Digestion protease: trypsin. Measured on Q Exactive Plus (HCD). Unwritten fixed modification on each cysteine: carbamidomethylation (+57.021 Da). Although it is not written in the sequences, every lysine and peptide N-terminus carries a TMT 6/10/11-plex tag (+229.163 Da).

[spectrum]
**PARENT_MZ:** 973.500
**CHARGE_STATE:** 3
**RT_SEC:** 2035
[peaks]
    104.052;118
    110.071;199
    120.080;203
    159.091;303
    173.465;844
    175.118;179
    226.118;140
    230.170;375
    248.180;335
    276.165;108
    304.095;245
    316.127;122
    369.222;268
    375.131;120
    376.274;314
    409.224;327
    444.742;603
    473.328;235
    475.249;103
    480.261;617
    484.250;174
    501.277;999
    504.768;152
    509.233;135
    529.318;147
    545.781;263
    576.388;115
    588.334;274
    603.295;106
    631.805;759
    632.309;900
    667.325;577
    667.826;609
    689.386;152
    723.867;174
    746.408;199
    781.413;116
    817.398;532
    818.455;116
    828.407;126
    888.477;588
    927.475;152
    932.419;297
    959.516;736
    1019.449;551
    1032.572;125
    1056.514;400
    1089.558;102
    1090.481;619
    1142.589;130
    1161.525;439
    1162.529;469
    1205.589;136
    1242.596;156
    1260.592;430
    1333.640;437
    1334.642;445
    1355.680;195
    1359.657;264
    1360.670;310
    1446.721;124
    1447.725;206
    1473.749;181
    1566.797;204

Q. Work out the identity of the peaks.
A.
  175.118 y1
  276.165 y2
  501.277 y4
  632.309 y5
  817.398 y7
  932.419 y8
  1019.449 y9
  1090.481 y10
  1161.525 y11
  1260.592 y12
  1359.657 y13
  475.249 b2
  588.334 b3
  689.386 b4
  746.408 b5
  888.477 b7
  959.516 b8
  1205.589 b10
  1333.640 b12
  1446.721 b13
  484.250 y4-17
  1242.596 y12-18
  226.118 internal-PQ
  304.095 internal-MDG
  375.131 internal-AMDG
  104.052 Imm-M
  230.170 whole tag
  1162.529 y11+i
  1334.642 b12+i
  1360.670 y13+i
  1447.725 b13+i

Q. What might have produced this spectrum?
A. NMITGAAAMDGAIIVVAASDGQMPQTR
Estimated confidence: good
Competing matches: n/a
Further peaks fit a co-eluting peptide: NSSYFVEWIPNNVQTALCSIPPR [z=3] - y3 369.222, b5 828.407, b6 927.475, b7 1056.514, y10 1142.589, b9 1355.680, y14 1566.797